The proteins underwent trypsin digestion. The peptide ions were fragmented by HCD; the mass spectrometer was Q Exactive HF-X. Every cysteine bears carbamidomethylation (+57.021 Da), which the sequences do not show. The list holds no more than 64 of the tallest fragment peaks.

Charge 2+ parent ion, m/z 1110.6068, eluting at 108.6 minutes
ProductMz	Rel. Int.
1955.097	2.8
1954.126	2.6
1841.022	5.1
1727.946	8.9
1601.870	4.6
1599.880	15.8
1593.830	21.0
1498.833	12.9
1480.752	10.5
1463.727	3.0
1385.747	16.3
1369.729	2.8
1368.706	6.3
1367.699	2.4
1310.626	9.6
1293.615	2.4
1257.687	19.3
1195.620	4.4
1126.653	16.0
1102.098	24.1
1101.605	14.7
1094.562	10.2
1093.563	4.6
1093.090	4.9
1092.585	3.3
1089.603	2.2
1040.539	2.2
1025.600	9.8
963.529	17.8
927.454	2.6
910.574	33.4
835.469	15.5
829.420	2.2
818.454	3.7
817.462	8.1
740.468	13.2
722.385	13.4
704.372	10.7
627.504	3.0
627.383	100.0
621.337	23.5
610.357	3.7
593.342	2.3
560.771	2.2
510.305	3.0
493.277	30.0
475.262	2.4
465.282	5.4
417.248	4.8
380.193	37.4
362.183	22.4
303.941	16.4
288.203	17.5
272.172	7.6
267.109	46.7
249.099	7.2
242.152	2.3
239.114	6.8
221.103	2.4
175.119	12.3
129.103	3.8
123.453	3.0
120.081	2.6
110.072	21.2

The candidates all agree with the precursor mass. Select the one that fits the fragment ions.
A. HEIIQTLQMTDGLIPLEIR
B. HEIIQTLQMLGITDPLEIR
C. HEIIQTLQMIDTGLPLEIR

The answer is A. b and y ion matches: 25 for A, 21 for B and 23 for C.

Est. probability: 99%
Peak annotations:
110.072	Imm-H
175.119	y1
239.114	a2
242.152	internal IQ
249.099	b2-18
267.109	b2
288.203	y2
362.183	b3-18
380.193	b3
417.248	y3
465.282	a4
475.262	b4-18
493.277	b4
593.342	a5
610.357	y5-17
621.337	b5
627.383	y5
704.372	b6-18
722.385	b6
740.468	y6
817.462	b7-18
835.469	b7
910.574	y8
963.529	b8
1025.600	y9
1094.562	b9
1101.605	prec-18^2
1102.098	prec-17^2
1126.653	y10
1195.620	b10
1257.687	y11
1293.615	b11-17
1385.747	y12
1463.727	b13-17
1480.752	b13
1498.833	y13
1593.830	b14
1599.880	y14
1727.946	y15
1841.022	y16